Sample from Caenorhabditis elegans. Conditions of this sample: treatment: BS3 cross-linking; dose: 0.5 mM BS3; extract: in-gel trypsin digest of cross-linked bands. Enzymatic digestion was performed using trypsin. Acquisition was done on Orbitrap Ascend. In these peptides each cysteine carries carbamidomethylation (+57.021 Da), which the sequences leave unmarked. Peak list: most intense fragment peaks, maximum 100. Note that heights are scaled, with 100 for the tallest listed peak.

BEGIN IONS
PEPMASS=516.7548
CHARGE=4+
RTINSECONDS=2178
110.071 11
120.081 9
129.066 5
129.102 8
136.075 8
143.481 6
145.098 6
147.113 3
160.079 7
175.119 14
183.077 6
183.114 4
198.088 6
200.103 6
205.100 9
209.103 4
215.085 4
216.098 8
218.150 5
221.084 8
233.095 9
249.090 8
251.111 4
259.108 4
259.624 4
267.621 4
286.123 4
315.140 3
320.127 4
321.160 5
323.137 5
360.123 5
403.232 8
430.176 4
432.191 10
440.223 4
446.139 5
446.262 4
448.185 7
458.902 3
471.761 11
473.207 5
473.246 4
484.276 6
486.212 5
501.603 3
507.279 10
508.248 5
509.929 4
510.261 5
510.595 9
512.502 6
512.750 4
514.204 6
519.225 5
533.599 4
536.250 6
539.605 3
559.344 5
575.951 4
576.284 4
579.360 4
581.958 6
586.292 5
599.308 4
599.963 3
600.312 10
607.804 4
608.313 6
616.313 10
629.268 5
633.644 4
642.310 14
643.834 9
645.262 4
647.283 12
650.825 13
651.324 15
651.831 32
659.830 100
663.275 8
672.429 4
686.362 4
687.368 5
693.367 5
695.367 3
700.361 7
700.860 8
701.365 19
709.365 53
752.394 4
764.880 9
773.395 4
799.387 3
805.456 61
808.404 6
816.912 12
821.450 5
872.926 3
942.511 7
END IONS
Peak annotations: 110.071 imm. H, 136.075 imm. Y, 175.119 y1, 198.088 internal QS-18, 200.103 internal AQ, 205.100 a2, 209.103 internal AH, 215.085 b2-18, 216.098 internal QS, 233.095 b2, 286.123 b3-18, 403.232 y6^2, 432.191 b4, 440.223 y10^3, 471.761 y7^2, 473.246 y11^3, 507.279 y8^2, 512.502 precursor-17^4, 512.750 precursor-17^4 13C, 514.204 internal SW(+31.99)AH, 519.225 b5, 579.360 y4, 607.804 y9-17^2, 616.313 y9^2, 629.268 b6-18, 647.283 b6, 650.825 y10-18^2, 651.324 y10-18^2 13C, 659.830 y10^2, 700.361 y11-18^2, 700.860 y11-18^2 13C, 709.365 y11^2, 764.880 y12-17^2, 773.395 y12^2, 805.456 y6, 808.404 y13-17^2, 816.912 y13^2, 942.511 y7
Best candidate: MTAQSQVSW(+31.99)AHPEYIKR (probable)
PTMs: dioxidation on W9
Molecular formula: C90H138N26O28S
Theoretical neutral mass: 2062.9895 Da
Error: +0.3 ppm
Intensity explained: 57%
Backbone bonds with an ion: 11 of 16
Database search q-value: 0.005
From protein: Zinc finger protein sdc-3 (sdc-3, P34706)
Protein positions: 1964-1980
Measured neutral mass: 2062.990 Da
Order taken from the database: M1-T2, A3-Q4, P12-E13, Y14-K16